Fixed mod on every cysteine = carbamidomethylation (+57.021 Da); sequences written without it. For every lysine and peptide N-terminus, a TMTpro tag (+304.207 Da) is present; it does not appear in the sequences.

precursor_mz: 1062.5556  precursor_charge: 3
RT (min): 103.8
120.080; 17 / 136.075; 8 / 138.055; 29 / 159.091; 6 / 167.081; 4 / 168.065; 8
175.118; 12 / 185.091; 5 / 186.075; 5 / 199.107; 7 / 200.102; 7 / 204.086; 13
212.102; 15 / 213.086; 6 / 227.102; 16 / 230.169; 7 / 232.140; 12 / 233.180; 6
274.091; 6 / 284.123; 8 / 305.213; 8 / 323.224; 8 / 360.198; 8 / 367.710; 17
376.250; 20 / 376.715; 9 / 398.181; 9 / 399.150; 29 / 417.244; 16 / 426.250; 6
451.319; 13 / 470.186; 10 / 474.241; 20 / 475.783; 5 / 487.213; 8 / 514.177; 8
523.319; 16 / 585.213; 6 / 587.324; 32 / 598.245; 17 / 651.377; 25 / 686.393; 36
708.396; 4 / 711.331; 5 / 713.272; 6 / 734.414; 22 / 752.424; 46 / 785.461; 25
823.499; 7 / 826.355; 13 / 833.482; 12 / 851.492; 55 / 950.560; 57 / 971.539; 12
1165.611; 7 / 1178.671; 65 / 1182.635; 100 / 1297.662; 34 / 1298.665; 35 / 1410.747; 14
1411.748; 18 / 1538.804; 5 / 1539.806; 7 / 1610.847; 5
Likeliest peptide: AFQTVVLDPEGDAQIDPNWVVLNQGR
ID confidence: very high
Mods: only the fixed ones
Precursor error: -0.9 ppm
Explained intensity: 80%
Protein: Cartilage oligomeric matrix protein (COMP, P49747)
Species: Homo sapiens
Precursor neutral mass: 3184.645 Da
Order taken from the database: L7-D8, P9-A13, P17-N18
Fragment ions: 120.080 = immonium F, 159.091 = immonium W, 175.118 = y1, 185.091 = internal DP-CO, 199.107 = internal PE-CO, 200.102 = internal AQ, 212.102 = internal PN, 213.086 = internal DP, 227.102 = internal PE, 232.140 = y2, 284.123 = internal PEG, 305.213 = tag ion, 360.198 = y3, 376.250 = b1, 398.181 = internal PNW, 399.150 = internal DPEG, 470.186 = internal PEGDA, 474.241 = y4, 523.319 = b2, 587.324 = y5, 598.245 = internal PEGDAQ, 651.377 = b3, 686.393 = y6, 734.414 = b4-H2O, 752.424 = b4, 785.461 = y7, 823.499 = a5, 833.482 = b5-H2O, 851.492 = b5, 950.560 = b6, 971.539 = y8, 1165.611 = y10-NH3, 1178.671 = b8, 1182.635 = y10, 1297.662 = y11, 1298.665 = y11 M+1, 1410.747 = y12, 1411.748 = y12 M+1, 1538.804 = y13, 1539.806 = y13 M+1

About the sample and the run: Sample species: Homo sapiens. Digestion was done with trypsin. Instrument: Orbitrap Exploris 480 (fragmentation by HCD).